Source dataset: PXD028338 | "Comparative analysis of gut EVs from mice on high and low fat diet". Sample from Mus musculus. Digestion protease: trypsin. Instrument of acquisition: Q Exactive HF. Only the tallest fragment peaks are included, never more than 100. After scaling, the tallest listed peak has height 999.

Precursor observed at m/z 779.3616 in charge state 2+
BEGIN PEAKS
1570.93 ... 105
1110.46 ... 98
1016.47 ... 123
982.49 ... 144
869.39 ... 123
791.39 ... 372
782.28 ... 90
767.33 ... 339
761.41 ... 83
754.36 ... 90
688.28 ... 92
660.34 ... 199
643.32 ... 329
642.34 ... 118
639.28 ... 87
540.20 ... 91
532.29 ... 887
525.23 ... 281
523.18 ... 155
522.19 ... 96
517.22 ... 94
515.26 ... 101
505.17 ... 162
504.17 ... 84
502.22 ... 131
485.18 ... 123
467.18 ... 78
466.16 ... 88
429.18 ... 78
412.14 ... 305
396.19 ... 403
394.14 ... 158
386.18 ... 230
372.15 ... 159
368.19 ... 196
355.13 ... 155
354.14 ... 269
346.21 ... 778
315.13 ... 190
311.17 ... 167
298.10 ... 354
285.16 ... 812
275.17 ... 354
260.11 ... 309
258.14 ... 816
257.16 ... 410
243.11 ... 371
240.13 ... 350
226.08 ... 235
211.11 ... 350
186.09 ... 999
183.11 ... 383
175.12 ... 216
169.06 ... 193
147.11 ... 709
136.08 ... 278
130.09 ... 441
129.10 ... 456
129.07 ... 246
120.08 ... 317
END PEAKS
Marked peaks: 147.11 [y1+ +K], 275.17 [y2+ +Q], 346.21 [y3+ +A], 532.29 [y4+ +W], 660.34 [y5+ +Q], 791.39 [y6+ +M], 211.11 [b2+ +(pyro)-QV], 396.19 [b4+ +GQ], 525.23 [b5+ +E], 639.28 [b6+ +N], 767.33 [b7+ +Q], 129.10 [y1-H2O+], 130.09 [y1-NH3+], 257.16 [y2-H2O+], 258.14 [y2-NH3+], 515.26 [y4-NH3+], 643.32 [y5-NH3+], 1016.47 [y8-NH3+], 183.11 [a2+], 240.13 [a3+], 368.19 [a4+], 186.09 [internal-GQ], 243.11 [internal-NQ], 260.11 [internal-QM], 285.16 [internal-VGQ], 315.13 [internal-GQE], 354.14 [internal-QEN-H2O], 372.15 [internal-QEN], 386.18 [internal-QWA]
Best candidate: (pyro)-QVGQENQMQWAQK
Confidence in the match: almost certain, 99%
Other contenders: none found
PTMs: cyclisation to pyroglutamate on the N-terminus
Elemental formula: C66H100N20O22S
Calculated mass: 1556.7042 Da
Precursor error: +2.9 ppm
Intensity explained: 71%
Bonds covered: 10 of 12
From protein: Maleylacetoacetate isomerase (Gstz1, Q9WVL0)
Taxon: Mus musculus
Residues the ladder does not order: Q1-V2, G3-Q4